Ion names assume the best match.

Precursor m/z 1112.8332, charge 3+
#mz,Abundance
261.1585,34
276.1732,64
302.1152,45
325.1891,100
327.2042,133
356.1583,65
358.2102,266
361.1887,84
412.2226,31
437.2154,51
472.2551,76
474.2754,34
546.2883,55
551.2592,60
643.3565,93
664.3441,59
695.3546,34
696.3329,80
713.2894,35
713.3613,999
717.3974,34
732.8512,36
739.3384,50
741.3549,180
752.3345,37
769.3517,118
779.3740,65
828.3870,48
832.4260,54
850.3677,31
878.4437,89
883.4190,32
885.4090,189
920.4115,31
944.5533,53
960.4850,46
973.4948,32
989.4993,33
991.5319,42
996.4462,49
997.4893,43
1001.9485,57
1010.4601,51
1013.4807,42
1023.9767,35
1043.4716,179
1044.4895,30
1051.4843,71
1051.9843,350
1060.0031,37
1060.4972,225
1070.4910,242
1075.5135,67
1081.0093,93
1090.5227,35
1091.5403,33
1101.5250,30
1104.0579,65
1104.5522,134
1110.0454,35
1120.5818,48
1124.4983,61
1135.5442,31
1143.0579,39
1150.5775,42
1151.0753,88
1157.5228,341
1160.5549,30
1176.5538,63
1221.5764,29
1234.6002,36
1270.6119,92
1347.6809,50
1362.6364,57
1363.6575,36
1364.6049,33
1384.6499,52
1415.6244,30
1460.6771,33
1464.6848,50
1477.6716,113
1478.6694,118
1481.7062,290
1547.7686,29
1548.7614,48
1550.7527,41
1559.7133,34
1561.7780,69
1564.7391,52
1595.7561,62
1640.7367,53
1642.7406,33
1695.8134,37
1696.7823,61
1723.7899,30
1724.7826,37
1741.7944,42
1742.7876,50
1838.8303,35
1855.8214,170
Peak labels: y2 +NK (261.1585), y3 +P (358.2102), y4 +N (472.2551), y7 +PGS (713.3613), y8 +D (828.3870), y9 +G (885.4090), y10 +Q (1013.4807), y11 +G (1070.4910), y12 +S (1157.5228), y13 +L (1270.6119), y14 +N (1384.6499), y15 +P (1481.7062), y15++ (741.3549), y16 +N (1595.7561), y17 +T (1696.7823), b3 +LNV (327.2042), b4 +F (474.2754), b6 +KN[Deamidated] (717.3974), b7 +D (832.4260), b8 +Q (960.4850), b9 +D (1075.5135), b10 +T (1176.5538), b11 +W (1362.6364), b12 +D (1477.6716), b12++ (739.3384), b13 +Y (1640.7367), b14 +T (1741.7944), b15 +N (1855.8214), y7-H2O (695.3546), y7-NH3 (696.3329), y10-NH3 (996.4462), y15-NH3 (1464.6848), y15-NH3++ (732.8512), b14-H2O (1723.7899), int. FK (276.1732), int. WD (302.1152), int. PNL (325.1891), int. PGSN (356.1583), int. NVF (361.1887), int. PNLS (412.2226), b12 M+1 (1478.6694), b14-H2O M+1 (1724.7826), b14 M+1 (1742.7876)
Suggested sequence: LNVFKN[Deamidated]DQDTWDYTNPNLSGQGDPGSNPNK
Posterior probability: 0.98
Alternatives: none close
PTMs: deamidation on N6
Calculated mass: 3335.4967 Da
Mass error: -5.7 ppm
Bonds covered: 23 of 29
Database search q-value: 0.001
Residues whose order the peaks leave open: L1-V3, K5-N6, P24-S26, N29-K30

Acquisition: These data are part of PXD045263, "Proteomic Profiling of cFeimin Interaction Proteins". Species sampled: Homo sapiens. The peptides result from digestion with trypsin. Run on Orbitrap Fusion, fragmented with HCD.